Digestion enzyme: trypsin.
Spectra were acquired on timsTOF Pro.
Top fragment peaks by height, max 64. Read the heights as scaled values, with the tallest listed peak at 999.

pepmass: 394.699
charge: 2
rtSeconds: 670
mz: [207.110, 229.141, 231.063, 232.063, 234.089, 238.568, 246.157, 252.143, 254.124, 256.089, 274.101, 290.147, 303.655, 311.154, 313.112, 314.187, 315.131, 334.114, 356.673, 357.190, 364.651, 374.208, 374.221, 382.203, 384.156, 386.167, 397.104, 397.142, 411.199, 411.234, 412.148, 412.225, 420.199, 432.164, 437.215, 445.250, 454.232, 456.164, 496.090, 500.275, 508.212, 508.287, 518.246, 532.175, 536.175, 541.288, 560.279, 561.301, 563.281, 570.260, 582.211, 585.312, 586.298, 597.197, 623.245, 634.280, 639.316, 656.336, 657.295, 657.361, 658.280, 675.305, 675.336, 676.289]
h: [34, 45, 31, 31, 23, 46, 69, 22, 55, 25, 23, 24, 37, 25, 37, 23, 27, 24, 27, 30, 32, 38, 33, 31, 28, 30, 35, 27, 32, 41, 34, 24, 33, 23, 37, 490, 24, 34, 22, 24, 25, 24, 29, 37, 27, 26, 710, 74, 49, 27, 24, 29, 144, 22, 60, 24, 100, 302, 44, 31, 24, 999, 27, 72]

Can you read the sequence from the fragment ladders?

The precursor ion (m/z 394.699, charge 2+) has a neutral mass of 787.383 Da.

y series read C-terminus first; origin at water plus a proton (19.018):
y2 246.157: +227.139 = a gap that fits A + R, or L/I + N, or Q + V (order open)
y3 374.221: +128.064 = Q
y4 445.250: +71.029 = A
y5 560.279: +115.029 = D
y6 675.305: +115.026 = D
From the last y ion up to MH+: 113.09 = L/I

Together the steps give LDDAQ(227.139 Da), with each open stretch written as its mass. L stands for leucine or isoleucine, which have the same mass.

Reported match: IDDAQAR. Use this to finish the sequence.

The gap of 227.139 is AR, calculated 227.138.
Peptide mass: 787.382 Da (calculated).

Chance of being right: 95%
Peaks accounted for:
231.063 → internal DD
246.157 → y2
315.131 → internal DAQ
357.190 → y3-NH3
374.221 → y3
386.167 → internal DAQA
445.250 → y4
560.279 → y5
657.295 → y6-H2O
658.280 → y6-NH3
675.305 → y6